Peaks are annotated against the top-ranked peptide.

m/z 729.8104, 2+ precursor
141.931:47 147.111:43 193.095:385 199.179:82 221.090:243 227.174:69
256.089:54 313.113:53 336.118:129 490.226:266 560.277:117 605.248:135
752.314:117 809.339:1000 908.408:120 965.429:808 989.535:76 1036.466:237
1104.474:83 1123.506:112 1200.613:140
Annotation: y1 147.11; a2 193.10; b2 221.09; b3 336.12; y5 490.23; y6 605.25; y7 752.31; y8 809.34; y9 908.41; y10 965.43; y11 1036.47; y12 1123.51
Peptide: GYDSAGVGFDGGNDK
Confidence: high
Runners-up: n/a
Modifications: none | Formula: C61H87N17O25 | Calculated monoisotopic mass: 1457.6059 Da | Mass error: +0.2 ppm | Share of listed intensity explained: 83% | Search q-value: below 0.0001 | Protein: Glutamine--fructose-6-phosphate aminotransferase [isomerizing] 1 (GFPT1, Q06210) | Location: 34-48

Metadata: The origin of the sample is Homo sapiens. The digestion used trypsin. The mass spectrometer was Q Exactive. The software merged each recognised isotope cluster into one peak at charge 1.